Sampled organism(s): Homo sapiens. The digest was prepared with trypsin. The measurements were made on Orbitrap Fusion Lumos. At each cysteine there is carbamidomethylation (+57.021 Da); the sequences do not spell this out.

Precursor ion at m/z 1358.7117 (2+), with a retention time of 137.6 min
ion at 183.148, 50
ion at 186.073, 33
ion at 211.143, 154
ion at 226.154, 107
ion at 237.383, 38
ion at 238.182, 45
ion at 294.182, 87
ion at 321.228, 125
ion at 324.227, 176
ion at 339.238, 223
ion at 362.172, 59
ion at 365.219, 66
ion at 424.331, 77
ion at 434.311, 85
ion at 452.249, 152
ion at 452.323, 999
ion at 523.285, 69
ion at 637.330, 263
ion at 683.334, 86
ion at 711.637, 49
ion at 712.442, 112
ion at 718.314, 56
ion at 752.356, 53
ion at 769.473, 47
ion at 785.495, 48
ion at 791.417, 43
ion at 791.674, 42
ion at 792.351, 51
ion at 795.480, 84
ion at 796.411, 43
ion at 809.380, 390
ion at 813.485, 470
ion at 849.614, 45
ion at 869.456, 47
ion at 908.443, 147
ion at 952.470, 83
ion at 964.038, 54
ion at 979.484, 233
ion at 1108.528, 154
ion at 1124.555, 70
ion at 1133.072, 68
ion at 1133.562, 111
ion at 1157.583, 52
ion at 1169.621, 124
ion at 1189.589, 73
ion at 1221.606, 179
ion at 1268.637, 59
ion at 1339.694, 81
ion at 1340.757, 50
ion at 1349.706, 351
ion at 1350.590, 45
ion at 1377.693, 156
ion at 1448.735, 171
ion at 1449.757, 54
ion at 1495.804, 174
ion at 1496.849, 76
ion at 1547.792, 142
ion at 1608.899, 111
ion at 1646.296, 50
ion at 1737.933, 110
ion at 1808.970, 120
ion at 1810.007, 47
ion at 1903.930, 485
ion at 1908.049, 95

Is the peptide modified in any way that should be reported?
No, none.

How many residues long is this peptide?
27 residues long.

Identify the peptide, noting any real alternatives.
KPLLPYTPGSDVAGVIEAVGDNASAFK (prob. 99%)

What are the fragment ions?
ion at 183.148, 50 [int. PL-CO]
ion at 186.073, 33 [?]
ion at 211.143, 154 [int. PL]
ion at 226.154, 107 [b2]
ion at 237.383, 38 [?]
ion at 238.182, 45 [?]
ion at 294.182, 87 [y2]
ion at 321.228, 125 [b3-H2O]
ion at 324.227, 176 [int. PLL]
ion at 339.238, 223 [b3]
ion at 362.172, 59 [int. PYT]
ion at 365.219, 66 [y3]
ion at 424.331, 77 [a4]
ion at 434.311, 85 [b4-H2O]
ion at 452.249, 152 [y4]
ion at 452.323, 999 [b4]
ion at 523.285, 69 [y5]
ion at 637.330, 263 [y6]
ion at 683.334, 86 [?]
ion at 711.637, 49 [?]
ion at 712.442, 112 [b6]
ion at 718.314, 56 [?]
ion at 752.356, 53 [y7]
ion at 769.473, 47 [?]
ion at 785.495, 48 [a7]
ion at 791.417, 43 [?]
ion at 791.674, 42 [?]
ion at 792.351, 51 [y8-NH3]
ion at 795.480, 84 [b7-H2O]
ion at 796.411, 43 [?]
ion at 809.380, 390 [y8]
ion at 813.485, 470 [b7]
ion at 849.614, 45 [?]
ion at 869.456, 47 [?]
ion at 908.443, 147 [y9]
ion at 952.470, 83 [y20++]
ion at 964.038, 54 [?]
ion at 979.484, 233 [y10]
ion at 1108.528, 154 [y11]
ion at 1124.555, 70 [y23-NH3++]
ion at 1133.072, 68 [b23++]
ion at 1133.562, 111 [?]
ion at 1157.583, 52 [?]
ion at 1169.621, 124 [b11]
ion at 1189.589, 73 [y24++]
ion at 1221.606, 179 [y12]
ion at 1268.637, 59 [?]
ion at 1339.694, 81 [?]
ion at 1340.757, 50 [?]
ion at 1349.706, 351 [precursor-H2O++]
ion at 1350.590, 45 [?]
ion at 1377.693, 156 [y14]
ion at 1448.735, 171 [y15]
ion at 1449.757, 54 [?]
ion at 1495.804, 174 [b15]
ion at 1496.849, 76 [?]
ion at 1547.792, 142 [y16]
ion at 1608.899, 111 [b16]
ion at 1646.296, 50 [?]
ion at 1737.933, 110 [b17]
ion at 1808.970, 120 [b18]
ion at 1810.007, 47 [?]
ion at 1903.930, 485 [y20]
ion at 1908.049, 95 [b19]